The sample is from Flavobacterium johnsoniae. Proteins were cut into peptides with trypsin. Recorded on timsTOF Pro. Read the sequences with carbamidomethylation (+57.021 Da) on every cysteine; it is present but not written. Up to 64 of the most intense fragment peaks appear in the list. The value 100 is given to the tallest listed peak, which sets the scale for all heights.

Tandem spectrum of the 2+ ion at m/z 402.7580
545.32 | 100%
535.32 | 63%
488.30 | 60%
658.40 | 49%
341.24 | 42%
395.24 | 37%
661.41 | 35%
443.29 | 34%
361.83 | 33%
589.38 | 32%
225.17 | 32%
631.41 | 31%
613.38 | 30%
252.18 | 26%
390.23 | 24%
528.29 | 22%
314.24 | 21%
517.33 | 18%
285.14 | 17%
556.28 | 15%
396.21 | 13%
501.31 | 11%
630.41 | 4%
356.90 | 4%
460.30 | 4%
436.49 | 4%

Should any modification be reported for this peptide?
No, none to report.

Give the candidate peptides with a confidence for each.
1. RLAFGLK - probable

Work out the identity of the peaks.
* 535.32 = y5+
* 341.24 = b3+
* 488.30 = b4+
* 545.32 = b5+
* 658.40 = b6+
* 252.18 = b2-H2O+
* 528.29 = b5-NH3+
* 460.30 = a4+
* 517.33 = a5+

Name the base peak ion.
m/z 545.32 is identified as b5+, representing the first 5 residues (RLAFG), charge 1+.

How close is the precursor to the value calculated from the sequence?
The expected m/z is 402.7582, making the error -0.4 ppm.